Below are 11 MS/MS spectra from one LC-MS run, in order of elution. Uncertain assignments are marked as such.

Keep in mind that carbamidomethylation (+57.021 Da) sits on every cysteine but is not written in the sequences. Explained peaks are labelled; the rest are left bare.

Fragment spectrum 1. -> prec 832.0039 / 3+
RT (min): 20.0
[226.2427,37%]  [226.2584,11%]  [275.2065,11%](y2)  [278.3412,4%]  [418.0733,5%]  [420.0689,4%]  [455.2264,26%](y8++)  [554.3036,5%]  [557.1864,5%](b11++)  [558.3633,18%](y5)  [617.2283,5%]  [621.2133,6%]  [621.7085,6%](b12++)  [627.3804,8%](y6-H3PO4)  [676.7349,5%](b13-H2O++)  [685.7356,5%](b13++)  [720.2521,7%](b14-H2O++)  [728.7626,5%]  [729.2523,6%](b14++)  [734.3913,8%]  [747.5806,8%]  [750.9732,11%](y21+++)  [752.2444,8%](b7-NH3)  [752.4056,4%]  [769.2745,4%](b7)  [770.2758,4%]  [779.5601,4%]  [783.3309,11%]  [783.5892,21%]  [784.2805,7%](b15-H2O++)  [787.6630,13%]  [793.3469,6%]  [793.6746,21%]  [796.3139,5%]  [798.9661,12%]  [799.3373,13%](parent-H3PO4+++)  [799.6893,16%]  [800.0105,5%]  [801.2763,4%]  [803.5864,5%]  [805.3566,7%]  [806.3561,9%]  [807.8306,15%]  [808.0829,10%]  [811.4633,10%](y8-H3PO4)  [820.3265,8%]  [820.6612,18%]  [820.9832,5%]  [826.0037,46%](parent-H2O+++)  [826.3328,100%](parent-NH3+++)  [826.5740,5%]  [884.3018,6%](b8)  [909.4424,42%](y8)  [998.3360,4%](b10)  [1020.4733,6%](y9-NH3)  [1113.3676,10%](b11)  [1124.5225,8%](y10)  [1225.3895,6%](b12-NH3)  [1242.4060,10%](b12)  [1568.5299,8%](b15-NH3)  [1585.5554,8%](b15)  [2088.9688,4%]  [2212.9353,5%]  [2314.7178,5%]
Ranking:
1. QDHSDDADGGDEQSQPSS[Phospho]PSVKK (confidence 95%)
Elemental formula: C95H149N30O47P | Calculated mass: 2492.9929 Da

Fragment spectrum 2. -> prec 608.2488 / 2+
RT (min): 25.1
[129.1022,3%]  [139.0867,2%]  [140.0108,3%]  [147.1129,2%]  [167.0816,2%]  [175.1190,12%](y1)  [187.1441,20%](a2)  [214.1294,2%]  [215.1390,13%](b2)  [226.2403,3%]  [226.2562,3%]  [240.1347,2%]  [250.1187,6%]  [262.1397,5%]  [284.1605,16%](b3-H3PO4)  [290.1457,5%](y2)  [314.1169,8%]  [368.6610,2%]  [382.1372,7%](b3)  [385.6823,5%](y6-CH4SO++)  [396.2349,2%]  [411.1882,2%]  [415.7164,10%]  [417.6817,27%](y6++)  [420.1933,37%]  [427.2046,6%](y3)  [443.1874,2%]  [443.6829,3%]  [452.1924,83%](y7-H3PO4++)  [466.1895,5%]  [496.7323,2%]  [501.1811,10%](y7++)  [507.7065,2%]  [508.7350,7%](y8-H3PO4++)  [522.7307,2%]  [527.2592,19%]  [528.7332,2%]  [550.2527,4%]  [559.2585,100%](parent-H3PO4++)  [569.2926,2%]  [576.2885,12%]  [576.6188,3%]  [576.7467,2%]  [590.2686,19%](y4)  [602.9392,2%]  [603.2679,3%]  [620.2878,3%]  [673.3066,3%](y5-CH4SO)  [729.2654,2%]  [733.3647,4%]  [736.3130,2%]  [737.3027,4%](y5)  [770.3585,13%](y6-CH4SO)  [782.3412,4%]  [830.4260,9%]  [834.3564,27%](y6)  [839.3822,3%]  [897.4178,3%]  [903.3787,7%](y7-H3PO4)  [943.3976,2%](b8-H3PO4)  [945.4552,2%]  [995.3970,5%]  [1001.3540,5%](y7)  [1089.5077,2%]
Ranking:
1. TLS[Phospho]PM[Oxidation]YHDR (confidence 99%)
Elemental formula: C48H75N14O19PS | Calculated mass: 1214.4791 Da | Protein: Probable beta-1,4-xylosyltransferase IRX9H (IRX9H, Q9SXC4)

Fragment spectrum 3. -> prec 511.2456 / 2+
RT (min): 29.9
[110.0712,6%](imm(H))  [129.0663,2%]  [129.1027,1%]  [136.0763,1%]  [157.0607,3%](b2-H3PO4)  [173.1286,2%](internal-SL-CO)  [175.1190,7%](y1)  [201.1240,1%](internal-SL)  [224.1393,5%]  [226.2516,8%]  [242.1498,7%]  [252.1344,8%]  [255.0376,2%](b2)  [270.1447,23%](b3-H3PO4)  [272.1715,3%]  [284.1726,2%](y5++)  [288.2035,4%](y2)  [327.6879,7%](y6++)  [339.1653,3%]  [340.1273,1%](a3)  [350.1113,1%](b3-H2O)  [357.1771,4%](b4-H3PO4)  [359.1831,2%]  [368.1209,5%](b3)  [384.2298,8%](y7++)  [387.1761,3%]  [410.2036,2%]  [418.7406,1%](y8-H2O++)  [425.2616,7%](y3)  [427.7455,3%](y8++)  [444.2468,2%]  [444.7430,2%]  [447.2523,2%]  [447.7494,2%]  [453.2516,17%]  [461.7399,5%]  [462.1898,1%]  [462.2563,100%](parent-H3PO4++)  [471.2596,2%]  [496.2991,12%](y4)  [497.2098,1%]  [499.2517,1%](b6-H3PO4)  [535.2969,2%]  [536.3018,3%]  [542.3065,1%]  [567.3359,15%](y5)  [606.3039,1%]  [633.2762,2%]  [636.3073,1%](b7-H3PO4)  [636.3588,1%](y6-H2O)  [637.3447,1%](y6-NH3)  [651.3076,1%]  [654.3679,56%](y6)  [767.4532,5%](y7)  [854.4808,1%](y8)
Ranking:
1. S[Phospho]SLSAAHLR (confidence 85%)
2. SS[Phospho]LSAAHLR (confidence 15%)
Elemental formula: C39H69N14O16P | Calculated mass: 1020.4754 Da

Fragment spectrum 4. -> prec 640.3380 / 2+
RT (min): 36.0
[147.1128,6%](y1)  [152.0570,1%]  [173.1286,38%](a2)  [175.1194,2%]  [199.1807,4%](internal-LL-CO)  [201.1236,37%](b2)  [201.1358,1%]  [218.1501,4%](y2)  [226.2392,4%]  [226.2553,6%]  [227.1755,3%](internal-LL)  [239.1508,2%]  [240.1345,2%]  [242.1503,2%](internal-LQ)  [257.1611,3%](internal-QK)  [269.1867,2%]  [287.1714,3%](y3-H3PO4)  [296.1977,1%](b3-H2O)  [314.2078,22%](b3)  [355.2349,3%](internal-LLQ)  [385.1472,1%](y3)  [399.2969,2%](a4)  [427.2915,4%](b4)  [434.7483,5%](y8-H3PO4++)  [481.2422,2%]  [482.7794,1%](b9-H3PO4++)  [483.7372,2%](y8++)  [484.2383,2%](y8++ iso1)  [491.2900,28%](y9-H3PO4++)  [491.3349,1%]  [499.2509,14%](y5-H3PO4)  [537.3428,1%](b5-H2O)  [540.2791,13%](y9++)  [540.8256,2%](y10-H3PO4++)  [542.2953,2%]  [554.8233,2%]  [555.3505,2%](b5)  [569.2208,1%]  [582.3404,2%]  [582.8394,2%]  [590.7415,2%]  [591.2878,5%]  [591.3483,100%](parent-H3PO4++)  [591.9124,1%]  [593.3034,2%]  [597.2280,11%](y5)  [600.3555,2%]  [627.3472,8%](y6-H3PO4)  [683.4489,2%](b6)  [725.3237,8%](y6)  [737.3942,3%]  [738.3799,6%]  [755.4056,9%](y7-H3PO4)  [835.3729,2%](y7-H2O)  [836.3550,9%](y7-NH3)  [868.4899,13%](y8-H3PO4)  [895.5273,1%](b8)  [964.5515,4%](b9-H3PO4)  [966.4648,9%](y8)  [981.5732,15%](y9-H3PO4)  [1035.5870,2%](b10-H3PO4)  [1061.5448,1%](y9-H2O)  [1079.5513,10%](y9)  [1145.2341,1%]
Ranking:
1. TVLLQKPDS[Phospho]AK (confidence 99%)
Elemental formula: C53H95N14O20P | Calculated mass: 1278.6585 Da

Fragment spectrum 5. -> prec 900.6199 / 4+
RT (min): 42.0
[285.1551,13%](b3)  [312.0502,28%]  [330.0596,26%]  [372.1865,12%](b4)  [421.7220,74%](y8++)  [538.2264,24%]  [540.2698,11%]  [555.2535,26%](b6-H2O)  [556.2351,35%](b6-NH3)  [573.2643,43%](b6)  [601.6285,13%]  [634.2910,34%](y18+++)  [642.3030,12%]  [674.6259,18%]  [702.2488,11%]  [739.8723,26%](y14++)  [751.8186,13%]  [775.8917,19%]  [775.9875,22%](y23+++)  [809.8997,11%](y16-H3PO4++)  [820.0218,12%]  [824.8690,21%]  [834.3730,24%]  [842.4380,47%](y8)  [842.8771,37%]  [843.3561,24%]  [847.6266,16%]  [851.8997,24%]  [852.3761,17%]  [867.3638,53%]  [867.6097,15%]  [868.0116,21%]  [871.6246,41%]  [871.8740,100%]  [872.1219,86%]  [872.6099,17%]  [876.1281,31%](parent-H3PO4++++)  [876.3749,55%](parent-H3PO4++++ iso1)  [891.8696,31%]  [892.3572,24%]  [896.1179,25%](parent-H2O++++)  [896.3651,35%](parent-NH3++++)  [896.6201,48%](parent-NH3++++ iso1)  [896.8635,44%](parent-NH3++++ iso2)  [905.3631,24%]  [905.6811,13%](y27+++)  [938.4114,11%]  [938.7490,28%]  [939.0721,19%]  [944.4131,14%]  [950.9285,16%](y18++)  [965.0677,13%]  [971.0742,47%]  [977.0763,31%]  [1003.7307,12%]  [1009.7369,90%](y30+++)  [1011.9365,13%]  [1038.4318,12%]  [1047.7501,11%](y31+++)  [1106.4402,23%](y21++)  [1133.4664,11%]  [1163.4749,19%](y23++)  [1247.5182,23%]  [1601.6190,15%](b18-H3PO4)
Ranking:
1. LGNSSNPNTCGGDGGGSS[Phospho]PSS[Phospho]AGANKEHPPLSASDR (confidence 60%)
2. LGNSSNPNTCGGDGGGS[Phospho]SPSS[Phospho]AGANKEHPPLSASDR (confidence 15%)
3. anything else (confidence 25%)

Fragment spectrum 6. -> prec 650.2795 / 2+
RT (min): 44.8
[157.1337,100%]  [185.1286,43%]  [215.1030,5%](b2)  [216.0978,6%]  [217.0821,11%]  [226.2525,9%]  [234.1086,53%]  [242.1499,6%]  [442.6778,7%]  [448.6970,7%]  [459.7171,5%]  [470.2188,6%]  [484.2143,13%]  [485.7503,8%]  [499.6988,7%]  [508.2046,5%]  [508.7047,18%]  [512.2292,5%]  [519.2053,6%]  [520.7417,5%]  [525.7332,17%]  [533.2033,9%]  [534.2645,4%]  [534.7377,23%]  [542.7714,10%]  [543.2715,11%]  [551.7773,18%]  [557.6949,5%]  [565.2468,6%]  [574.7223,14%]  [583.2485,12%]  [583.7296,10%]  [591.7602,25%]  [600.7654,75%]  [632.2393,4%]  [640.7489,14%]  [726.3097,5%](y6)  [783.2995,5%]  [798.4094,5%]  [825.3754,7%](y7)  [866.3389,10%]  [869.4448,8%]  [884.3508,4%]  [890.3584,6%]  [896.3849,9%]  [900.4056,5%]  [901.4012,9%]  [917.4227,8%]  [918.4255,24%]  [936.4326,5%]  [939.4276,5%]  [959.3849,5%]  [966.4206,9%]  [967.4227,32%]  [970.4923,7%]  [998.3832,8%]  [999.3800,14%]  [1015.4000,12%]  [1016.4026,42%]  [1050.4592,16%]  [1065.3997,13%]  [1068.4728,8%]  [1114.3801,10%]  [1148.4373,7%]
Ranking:
1. VDMEVETAT[Phospho]PK (confidence 75%)
2. VDMEVET[Phospho]ATPK (confidence 15%)
Protein: Protein EMBRYO DEFECTIVE 514 (EMB514, Q8L557)

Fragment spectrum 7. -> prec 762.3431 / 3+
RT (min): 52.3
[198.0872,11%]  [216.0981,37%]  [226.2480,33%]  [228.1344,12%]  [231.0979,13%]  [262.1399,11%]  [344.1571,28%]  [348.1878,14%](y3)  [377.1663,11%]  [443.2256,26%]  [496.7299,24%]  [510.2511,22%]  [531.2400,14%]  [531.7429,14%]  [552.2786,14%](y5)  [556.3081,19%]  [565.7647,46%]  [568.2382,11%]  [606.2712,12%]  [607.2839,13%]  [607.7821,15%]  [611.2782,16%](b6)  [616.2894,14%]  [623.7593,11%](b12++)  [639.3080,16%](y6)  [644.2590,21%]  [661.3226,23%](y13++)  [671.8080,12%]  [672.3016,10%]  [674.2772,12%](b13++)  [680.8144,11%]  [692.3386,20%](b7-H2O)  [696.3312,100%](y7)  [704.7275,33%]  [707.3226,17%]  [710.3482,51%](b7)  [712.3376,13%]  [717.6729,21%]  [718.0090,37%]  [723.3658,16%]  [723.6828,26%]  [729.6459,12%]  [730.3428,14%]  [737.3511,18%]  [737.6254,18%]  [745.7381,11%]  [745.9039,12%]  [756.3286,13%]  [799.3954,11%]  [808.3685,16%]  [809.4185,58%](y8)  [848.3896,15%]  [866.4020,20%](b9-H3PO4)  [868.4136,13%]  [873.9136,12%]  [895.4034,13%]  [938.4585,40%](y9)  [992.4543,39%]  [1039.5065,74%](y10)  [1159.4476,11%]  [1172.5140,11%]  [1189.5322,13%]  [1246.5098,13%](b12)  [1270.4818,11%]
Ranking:
1. VSGHETVSS[Phospho]PGQTELGSGFSNK (confidence 80%)
2. VSGHETVS[Phospho]SPGQTELGSGFSNK (confidence 10%)

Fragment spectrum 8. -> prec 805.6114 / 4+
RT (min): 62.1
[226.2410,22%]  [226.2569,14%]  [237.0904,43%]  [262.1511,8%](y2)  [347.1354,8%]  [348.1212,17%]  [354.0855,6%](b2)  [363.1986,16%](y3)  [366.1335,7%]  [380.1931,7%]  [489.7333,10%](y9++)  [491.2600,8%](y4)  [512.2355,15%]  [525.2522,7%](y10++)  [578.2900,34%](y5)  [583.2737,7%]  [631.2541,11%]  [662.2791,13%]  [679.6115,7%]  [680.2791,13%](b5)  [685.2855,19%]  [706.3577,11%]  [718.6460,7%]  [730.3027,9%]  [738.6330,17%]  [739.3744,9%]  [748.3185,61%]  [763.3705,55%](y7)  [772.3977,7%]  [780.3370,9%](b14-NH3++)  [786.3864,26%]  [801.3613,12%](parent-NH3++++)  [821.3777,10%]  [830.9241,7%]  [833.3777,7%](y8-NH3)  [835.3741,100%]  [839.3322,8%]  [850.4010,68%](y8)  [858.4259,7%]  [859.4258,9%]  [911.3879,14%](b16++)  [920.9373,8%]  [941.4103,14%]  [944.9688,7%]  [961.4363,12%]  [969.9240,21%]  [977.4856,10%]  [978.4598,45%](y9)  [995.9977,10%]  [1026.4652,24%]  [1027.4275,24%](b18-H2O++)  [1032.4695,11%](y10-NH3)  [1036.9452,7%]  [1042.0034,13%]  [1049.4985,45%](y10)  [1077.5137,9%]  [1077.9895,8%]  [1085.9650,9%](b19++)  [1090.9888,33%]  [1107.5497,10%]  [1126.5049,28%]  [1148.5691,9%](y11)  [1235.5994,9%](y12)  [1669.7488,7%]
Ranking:
1. WS[Phospho]PTKPSPQSANQSMNYSVAQSGQSQTSR (confidence 90%)
2. WSPTKPS[Phospho]PQSANQSMNYSVAQSGQSQTSR (confidence 5%)
Elemental formula: C130H204N41O51PS | Calculated mass: 3218.4088 Da

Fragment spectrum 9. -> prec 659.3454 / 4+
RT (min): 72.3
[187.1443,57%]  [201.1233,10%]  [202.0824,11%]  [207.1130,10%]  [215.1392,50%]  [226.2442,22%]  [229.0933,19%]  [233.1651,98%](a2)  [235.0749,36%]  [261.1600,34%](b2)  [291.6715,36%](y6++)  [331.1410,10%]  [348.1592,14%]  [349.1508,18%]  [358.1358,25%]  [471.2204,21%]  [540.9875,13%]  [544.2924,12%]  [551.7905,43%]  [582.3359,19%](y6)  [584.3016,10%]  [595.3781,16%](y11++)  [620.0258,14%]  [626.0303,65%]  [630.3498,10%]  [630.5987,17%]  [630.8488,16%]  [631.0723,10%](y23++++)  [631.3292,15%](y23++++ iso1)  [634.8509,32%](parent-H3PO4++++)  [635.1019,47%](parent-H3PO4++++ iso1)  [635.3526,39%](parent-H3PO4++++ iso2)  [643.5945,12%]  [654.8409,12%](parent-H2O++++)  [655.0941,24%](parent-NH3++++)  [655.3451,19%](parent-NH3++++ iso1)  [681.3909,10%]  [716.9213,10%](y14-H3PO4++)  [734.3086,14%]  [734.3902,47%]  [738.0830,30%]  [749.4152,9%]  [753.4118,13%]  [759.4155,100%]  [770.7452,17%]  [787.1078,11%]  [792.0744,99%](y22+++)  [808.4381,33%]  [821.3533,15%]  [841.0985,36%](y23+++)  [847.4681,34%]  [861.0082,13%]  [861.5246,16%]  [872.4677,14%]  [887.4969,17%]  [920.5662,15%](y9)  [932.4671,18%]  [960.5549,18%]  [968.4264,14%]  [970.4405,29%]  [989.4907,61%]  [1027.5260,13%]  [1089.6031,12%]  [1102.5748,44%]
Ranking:
1. LFSM[Oxidation]DRPAGLSSS[Phospho]LRPLKPAAAPR (confidence 30%)
2. LFSM[Oxidation]DRPAGLS[Phospho]SSLRPLKPAAAPR (confidence 20%)
3. LFSM[Oxidation]DRPAGLSS[Phospho]SLRPLKPAAAPR (confidence 20%)
4. LFS[Phospho]M[Oxidation]DRPAGLSSSLRPLKPAAAPR (confidence 20%)

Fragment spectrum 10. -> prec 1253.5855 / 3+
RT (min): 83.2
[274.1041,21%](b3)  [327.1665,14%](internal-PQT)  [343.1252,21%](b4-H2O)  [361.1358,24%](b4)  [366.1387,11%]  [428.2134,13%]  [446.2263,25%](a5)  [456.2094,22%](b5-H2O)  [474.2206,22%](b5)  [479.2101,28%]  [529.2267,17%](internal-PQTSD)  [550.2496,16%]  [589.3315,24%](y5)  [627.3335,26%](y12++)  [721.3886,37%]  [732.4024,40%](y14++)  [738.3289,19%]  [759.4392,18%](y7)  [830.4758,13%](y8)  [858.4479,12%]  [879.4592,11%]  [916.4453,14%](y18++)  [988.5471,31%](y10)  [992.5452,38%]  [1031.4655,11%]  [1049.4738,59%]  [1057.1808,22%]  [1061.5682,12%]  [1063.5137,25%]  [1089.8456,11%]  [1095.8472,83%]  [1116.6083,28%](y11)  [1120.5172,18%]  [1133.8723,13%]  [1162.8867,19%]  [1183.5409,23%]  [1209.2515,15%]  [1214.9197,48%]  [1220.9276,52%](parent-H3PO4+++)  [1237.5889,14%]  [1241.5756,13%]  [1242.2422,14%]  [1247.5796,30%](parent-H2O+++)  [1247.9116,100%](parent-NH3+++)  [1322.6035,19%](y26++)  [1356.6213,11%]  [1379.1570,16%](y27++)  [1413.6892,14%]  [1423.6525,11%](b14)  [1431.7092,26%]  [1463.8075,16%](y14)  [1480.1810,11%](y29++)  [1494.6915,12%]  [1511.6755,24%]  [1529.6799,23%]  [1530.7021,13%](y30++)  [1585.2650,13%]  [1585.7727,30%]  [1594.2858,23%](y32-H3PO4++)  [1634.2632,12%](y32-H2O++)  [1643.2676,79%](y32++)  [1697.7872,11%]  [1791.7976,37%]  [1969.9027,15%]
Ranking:
1. SGESLPQTSDLGNHSNTTTGGSS[Phospho]PLHQSAAGISLVDR (confidence 70%)
2. SGESLPQTSDLGNHSNTTTGGS[Phospho]SPLHQSAAGISLVDR (confidence 10%)
3. anything else (confidence 20%)

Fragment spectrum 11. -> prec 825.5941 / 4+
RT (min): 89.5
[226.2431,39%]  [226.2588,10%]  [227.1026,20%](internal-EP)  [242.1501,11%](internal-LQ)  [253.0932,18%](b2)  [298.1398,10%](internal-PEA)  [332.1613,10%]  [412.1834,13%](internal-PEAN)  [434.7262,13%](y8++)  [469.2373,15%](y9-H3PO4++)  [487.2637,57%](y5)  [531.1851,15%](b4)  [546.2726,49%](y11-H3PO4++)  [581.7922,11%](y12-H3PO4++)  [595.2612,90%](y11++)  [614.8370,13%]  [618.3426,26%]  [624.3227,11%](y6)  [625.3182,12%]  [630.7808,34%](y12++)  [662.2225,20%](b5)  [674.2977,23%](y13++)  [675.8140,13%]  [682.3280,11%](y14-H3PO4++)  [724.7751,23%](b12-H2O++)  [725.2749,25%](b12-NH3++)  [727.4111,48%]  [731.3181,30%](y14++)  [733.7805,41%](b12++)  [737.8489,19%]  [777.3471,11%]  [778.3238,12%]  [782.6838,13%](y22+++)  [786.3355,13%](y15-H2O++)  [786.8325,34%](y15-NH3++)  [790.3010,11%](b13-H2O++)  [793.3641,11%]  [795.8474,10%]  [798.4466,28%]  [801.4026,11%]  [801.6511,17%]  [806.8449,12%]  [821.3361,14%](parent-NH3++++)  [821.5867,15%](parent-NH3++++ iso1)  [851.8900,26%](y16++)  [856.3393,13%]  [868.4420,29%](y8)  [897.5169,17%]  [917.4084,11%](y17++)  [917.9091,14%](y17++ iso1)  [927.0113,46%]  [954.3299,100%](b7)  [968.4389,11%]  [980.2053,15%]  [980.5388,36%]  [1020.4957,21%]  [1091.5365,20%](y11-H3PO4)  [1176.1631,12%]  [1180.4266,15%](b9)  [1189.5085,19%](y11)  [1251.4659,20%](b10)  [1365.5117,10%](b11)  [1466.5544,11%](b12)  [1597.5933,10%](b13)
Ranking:
1. DHYDMYEPEANTMLQNSAPGS[Phospho]PFHPAGSR (confidence 99%)
Elemental formula: C138H200N39O50PS2 | Calculated mass: 3298.3485 Da

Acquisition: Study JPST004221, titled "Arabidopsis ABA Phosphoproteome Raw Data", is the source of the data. Sample origin: Arabidopsis thaliana. Sample details: strain: Col-0; genotype: wild type; material: shoot; treatment: abscisic acid (ABA); dose: 50 µM; time: 90 min; extract: phosphopeptide enrichment (HAMMOC). Digested with trypsin. The peptide ions were fragmented by HCD; the mass spectrometer was Q Exactive.